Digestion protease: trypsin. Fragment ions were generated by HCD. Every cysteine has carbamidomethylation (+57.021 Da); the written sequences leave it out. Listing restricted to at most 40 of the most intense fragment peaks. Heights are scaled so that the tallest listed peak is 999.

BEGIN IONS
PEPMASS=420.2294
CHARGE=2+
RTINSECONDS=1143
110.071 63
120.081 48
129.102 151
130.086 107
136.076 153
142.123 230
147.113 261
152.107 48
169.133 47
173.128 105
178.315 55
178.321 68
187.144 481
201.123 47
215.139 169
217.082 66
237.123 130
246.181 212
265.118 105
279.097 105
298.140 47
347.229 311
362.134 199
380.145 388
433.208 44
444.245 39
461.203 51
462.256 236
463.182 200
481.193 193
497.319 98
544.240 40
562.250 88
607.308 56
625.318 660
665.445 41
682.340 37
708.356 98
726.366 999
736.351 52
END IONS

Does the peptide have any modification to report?
No, there is none to report.

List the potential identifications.
ITYDTVK, very strong

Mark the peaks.
147.11 y1+ | 246.18 y2+ | 347.23 y3+ | 462.26 y4+ | 625.32 y5+ | 726.37 y6+ | 215.14 b2+ | 129.10 y1-H2O+ | 130.09 y1-NH3+ | 444.25 y4-H2O+ | 607.31 y5-H2O+ | 708.36 y6-H2O+ | 187.14 a2+ | 173.13 internal TV-CO | 201.12 internal TV | 217.08 internal DT | 237.12 internal TY-CO | 265.12 internal TY | 279.10 internal YD | 362.13 internal TYD-H2O | 380.15 internal TYD | 481.19 internal TYDT | 136.08 imm Y

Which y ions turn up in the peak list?
y1, y2, y3, y4, y5 and y6.

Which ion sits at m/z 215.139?
m/z 215.139 is identified as b2+, representing the first 2 residues (IT), charge 1+.

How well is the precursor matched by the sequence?
The theoretical m/z is 420.2291, which gives an error of +0.7 ppm.

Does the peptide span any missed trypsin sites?
The peptide contains none.